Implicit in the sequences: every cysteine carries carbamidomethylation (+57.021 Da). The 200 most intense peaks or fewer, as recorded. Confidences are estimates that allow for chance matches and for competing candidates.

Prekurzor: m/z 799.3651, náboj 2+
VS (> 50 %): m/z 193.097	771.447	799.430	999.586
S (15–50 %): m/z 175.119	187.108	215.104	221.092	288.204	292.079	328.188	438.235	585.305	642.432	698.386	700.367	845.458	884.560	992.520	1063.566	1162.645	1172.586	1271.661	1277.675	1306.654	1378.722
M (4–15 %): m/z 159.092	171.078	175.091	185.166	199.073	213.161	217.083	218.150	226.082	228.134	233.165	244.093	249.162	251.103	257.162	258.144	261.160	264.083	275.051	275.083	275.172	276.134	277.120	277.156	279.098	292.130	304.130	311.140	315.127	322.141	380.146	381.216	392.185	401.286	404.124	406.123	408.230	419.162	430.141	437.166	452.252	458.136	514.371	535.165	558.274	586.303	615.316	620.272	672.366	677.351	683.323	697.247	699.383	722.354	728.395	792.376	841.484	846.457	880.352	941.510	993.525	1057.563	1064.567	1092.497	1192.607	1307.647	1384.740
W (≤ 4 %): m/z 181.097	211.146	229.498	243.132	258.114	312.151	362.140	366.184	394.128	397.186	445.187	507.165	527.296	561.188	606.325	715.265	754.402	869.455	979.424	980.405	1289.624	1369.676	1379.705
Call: MCNEAFFLFYQK
ID confidence: secure, 99%
Mods: only the fixed ones
Elemental formula: C75H104N16O19S2
Mass error: +3.2 ppm
Explained intensity: 20%
Cleavages seen: 9 of 11
Stretches of unproven order: M1-C2, Q11-K12
What each peak is:
m/z 275.172: y2
m/z 438.235: y3
m/z 585.305: y4
m/z 698.386: y5
m/z 845.458: y6
m/z 992.520: y7
m/z 1063.566: y8
m/z 1192.607: y9
m/z 1306.654: y10
m/z 292.079: b2
m/z 406.123: b3
m/z 535.165: b4
m/z 257.162: y2-H2O
m/z 258.144: y2-NH3
m/z 1289.624: y10-NH3
m/z 264.083: a2
m/z 586.303: y4 isotope
m/z 699.383: y5 isotope
m/z 846.457: y6 isotope
m/z 993.525: y7 isotope
m/z 1064.567: y8 isotope
m/z 1307.647: y10 isotope
Likely also present: DVLVDSELLYAYAK/2 at m/z 799.92, with b2 215.104, y2 218.150, b3 328.188, y3 381.216, y4 452.252, y5 615.316, y6 728.395, y7 841.484, y9 1057.563, y10 1172.586, y11 1271.661, y12 1384.740

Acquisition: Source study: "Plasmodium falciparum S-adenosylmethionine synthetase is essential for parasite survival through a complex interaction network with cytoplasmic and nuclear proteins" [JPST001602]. Recorded for this sample: organism: Plasmodium falciparum; strain: NF54; extract: streptavidin pull-down of biotinylated proteins; method: nanoLC-MS/MS Orbitrap Exploris 480 DDA positive mode. Enzyme used for proteolysis: trypsin. Ion dissociation was performed by HCD.